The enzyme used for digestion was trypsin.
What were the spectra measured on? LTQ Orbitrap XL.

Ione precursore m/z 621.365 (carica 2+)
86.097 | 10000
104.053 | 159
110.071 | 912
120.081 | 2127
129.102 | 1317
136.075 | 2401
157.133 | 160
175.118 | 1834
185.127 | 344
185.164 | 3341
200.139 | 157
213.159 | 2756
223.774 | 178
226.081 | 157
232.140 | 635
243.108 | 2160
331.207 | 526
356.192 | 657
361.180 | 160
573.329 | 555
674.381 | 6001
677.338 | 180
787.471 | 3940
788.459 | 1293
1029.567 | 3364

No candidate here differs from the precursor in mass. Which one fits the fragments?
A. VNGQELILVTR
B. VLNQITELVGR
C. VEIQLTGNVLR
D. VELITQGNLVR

VLNQITELVGR (B).

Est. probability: 0.99
Assigned peaks: y1 at 175.118, y2 at 232.140, y3 at 331.207, y5 at 573.329, y6 at 674.381, y7 at 787.471, y9 at 1029.567, b2 at 213.159, a2 at 185.164, internal-NQ at 243.108, internal-LNQ at 356.192, Imm-L/I at 86.097